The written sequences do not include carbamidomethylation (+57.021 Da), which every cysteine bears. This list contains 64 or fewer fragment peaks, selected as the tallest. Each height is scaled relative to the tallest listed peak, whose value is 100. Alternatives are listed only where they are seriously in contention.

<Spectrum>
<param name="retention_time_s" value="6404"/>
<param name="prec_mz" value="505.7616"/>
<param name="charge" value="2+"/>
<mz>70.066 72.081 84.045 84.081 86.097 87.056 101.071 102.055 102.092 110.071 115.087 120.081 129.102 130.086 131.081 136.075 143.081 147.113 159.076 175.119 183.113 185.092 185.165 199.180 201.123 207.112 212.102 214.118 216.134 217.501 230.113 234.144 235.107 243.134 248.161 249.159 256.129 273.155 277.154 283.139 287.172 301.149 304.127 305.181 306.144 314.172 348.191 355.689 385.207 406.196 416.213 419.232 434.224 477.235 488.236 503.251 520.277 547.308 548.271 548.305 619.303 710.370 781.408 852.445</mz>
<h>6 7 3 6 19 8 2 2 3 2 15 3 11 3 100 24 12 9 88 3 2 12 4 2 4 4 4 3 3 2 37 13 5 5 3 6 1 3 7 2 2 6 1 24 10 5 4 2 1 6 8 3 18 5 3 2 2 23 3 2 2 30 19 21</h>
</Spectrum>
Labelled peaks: 147.113 (y1) | 234.144 (y2) | 305.181 (y3) | 434.224 (y4) | 547.308 (y5) | 710.370 (y6) | 355.689 (y6²⁺) | 781.408 (y7) | 852.445 (y8) | 159.076 (b2) | 230.113 (b3) | 301.149 (b4) | 129.102 (y1-H2O) | 130.086 (y1-NH3) | 216.134 (y2-H2O) | 287.172 (y3-H2O) | 416.213 (y4-H2O) | 212.102 (b3-H2O) | 283.139 (b4-H2O) | 131.081 (a2) | 273.155 (a4) | 115.087 (int(AA-CO)) | 143.081 (int(AA)) | 207.112 (int(AY-CO)) | 214.118 (int(AAA)) | 235.107 (int(AY)) | 243.134 (int(LE)) | 249.159 (int(YL-CO)) | 277.154 (int(YL)) | 306.144 (int(AAY)) | 314.172 (int(LEA)) | 348.191 (int(AYL)) | 406.196 (int(YLE)) | 419.232 (int(AAYL)) | 477.235 (int(AYLE)) | 84.045 (immonium E-H2O) | 84.081 (immonium K-NH3) | 86.097 (immonium L/I) | 102.055 (immonium E) | 136.075 (immonium Y)
Top candidate: SAAAYLEASK (99%)
Modified residues: none
Calculated monoisotopic mass: 1009.5080 Da
Mass error: +0.6 ppm
Share of listed intensity explained: 88%
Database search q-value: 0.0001
Source protein: ATP synthase subunit d, mitochondrial (atp5pd, Q6PC77)
Location: 100-109
Species: Danio rerio
Observed mass: 1009.509 Da

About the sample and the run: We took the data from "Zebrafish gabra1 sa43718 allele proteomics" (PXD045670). The biological material was derived from Danio rerio. Conditions of this sample: material: whole brain homogenate. Digestion: trypsin. Which instrument? Q Exactive.